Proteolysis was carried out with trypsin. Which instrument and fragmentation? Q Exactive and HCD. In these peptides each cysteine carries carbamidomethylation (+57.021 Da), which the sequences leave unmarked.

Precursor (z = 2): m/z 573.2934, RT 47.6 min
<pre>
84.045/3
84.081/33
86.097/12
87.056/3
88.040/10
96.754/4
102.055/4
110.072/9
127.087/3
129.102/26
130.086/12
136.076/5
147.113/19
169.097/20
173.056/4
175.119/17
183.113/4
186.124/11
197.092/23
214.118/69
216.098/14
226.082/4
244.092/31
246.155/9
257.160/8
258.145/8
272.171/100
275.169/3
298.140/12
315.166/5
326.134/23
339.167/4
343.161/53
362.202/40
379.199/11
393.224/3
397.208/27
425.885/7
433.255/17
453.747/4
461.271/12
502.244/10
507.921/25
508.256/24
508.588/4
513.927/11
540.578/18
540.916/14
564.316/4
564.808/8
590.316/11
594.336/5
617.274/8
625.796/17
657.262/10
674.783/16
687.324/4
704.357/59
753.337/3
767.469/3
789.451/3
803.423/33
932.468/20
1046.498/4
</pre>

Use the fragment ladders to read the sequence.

Neutral mass 1144.572 Da (precursor m/z 573.2934, 2+).

y fragments, read from the C-terminus, starting with one water and one proton (19.018):
y1 147.113: +128.095 = K
y2 275.169: +128.056 = Q
y3 362.202: +87.033 = S
y4 461.271: +99.069 = V
y5 590.316: +129.045 = E
y6 704.357: +114.041 = N
y7 803.423: +99.066 = V
y8 932.468: +129.045 = E
Final y -> MH+: 213.11 = a gap that may be G + R, or N + V (this step gives no order)

The b-ion series, read from the N-terminus, with a start of 1.007 (one proton):
b2 214.118: +213.111 = a gap that may be G + R, or N + V (this step gives no order)
b3 343.161: +129.043 = E

These singly charged ions give only part of the sequence: (213.111 Da)EVNEVSQK.

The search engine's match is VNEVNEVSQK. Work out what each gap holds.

213.111 Da is VN, whose residues add up to 213.111.
The peptide's calculated mass is 1144.572 Da.

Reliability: 0.99
Matched peaks: 214.118 = b2 | 704.357 = y6 | 343.161 = b3 | 362.202 = y3 | 84.081 = imm(K-NH3) | 803.423 = y7 | 244.092 = int NE | 129.102 = y1-H2O | 197.092 = b2-NH3 | 326.134 = b3-NH3 | 932.468 = y8 | 147.113 = y1 | 216.098 = int SQ | 461.271 = y4 | 130.086 = y1-NH3 | 186.124 = a2 | 590.316 = y5 | 258.145 = y2-NH3 | 257.160 = y2-H2O | 315.166 = a3 | 687.324 = y6-NH3 | 226.082 = int NE-H2O | 102.055 = imm(E) | 87.056 = imm(N) | 84.045 = imm(E-H2O) | 275.169 = y2